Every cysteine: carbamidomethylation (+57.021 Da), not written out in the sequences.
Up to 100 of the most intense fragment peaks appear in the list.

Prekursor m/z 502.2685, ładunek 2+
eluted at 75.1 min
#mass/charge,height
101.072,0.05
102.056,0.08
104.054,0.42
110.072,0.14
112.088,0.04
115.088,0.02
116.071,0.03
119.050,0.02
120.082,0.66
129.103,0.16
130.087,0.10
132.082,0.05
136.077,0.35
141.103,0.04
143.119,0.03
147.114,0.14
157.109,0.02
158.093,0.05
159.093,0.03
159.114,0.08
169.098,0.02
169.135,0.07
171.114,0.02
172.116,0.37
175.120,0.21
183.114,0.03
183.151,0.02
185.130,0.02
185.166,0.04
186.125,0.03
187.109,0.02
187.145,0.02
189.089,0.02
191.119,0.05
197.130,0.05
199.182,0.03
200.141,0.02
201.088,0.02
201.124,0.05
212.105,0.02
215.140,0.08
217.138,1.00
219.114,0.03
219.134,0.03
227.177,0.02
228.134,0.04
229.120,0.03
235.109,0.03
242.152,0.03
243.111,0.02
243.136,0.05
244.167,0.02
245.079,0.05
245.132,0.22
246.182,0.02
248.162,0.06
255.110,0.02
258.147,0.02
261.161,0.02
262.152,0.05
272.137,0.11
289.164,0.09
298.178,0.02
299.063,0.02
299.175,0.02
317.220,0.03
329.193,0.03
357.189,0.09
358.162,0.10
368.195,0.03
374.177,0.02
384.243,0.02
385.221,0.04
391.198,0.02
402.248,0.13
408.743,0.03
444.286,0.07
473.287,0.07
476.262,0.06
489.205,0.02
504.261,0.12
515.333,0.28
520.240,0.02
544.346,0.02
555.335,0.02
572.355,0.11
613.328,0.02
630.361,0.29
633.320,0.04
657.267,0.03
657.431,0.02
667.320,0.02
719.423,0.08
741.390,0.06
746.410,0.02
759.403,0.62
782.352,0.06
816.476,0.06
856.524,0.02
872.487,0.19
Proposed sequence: MLEDIINR
Reliability: 0.99
PTMs: none | Formula: C42H74N12O14S | Calculated mass: 1002.5168 Da | Mass error: +5.6 ppm | Cleavages seen: 7 of 7 | Source protein: Mitochondrial 54S ribosomal protein YmL8 (MRPL8, Q59RQ4) | Observed mass: 1002.522 Da | Residues the ladder does not order: none
Peak annotations:
| m/z | ion |
|---|---|
| 102.056 | immonium E |
| 104.054 | immonium M |
| 112.088 | immonium R-NH3 |
| 157.109 | y1-H2O |
| 158.093 | y1-NH3 |
| 175.120 | y1 |
| 199.182 | internal-II-CO |
| 200.141 | internal-IN-CO |
| 201.124 | internal-DI-CO |
| 215.140 | internal-LE-CO |
| 217.138 | a2 |
| 227.177 | internal-II |
| 228.134 | internal-IN |
| 229.120 | internal-DI |
| 243.136 | internal-LE |
| 245.079 | internal-ED |
| 245.132 | b2 |
| 272.137 | y2-NH3 |
| 289.164 | y2 |
| 358.162 | internal-LED |
| 374.177 | b3 |
| 385.221 | y3-NH3 |
| 402.248 | y3 |
| 489.205 | b4 |
| 515.333 | y4 |
| 613.328 | y5-NH3 |
| 630.361 | y5 |
| 741.390 | y6-H2O |
| 759.403 | y6 |
| 872.487 | y7 |

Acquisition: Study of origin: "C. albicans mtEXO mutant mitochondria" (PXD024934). In terms of species, the sample is from Candida albicans. Recorded for this sample: material: isolated mitochondria; extract: FASP trypsin digest. The protease used was trypsin. Spectra from LTQ Orbitrap Elite, fragmentation method HCD.